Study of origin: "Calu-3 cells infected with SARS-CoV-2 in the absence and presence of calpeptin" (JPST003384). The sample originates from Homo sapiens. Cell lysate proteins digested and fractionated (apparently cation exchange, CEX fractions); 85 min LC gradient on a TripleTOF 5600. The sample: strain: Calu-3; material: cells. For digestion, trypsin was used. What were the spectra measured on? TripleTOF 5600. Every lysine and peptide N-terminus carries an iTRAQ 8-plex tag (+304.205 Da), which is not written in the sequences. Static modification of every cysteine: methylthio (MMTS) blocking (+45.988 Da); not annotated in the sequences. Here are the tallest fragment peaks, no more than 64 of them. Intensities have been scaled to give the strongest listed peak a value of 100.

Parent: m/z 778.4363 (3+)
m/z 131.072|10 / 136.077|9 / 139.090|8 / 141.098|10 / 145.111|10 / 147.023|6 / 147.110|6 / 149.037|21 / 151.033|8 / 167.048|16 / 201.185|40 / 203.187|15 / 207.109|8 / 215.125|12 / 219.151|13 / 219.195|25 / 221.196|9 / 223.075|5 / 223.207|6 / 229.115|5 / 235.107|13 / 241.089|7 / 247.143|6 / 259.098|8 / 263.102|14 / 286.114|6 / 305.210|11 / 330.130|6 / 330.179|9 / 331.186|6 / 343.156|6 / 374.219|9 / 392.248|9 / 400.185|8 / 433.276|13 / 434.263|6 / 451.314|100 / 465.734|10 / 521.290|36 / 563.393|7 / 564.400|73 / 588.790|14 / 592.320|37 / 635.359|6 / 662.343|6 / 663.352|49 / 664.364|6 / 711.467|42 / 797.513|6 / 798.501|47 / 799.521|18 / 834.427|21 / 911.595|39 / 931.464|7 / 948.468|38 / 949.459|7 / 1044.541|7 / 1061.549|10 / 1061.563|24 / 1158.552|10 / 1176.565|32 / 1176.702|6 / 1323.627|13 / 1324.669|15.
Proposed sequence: SEAANGNLDFVLSFLK (99%)
Elemental formula: C92[13C]14H169N25[15N]2O31 | Calculated mass: 2332.2888 Da | Precursor error: -0.7 ppm | Share of listed intensity explained: 57% | From protein: Leucine-rich PPR motif-containing protein, mitochondrial (LRPPRC, P42704) | Organism: Homo sapiens | Neutral mass: 2332.287 Da | Order not fixed by the main ion series: N5-G6
Ion assignments:
  451.314 y1
  564.400 y2
  711.467 y3
  798.501 y4
  911.595 y5
  392.248 b1
  521.290 b2
  592.320 b3
  663.352 b4
  834.427 b6
  948.468 b7
  1061.549 b8
  1176.565 b9
  1323.627 b10
  1044.541 b8-17
  1158.552 b9-18
  235.107 SF internal
  247.143 FV internal
  263.102 DF internal
  286.114 NGN internal
  305.210 whole tag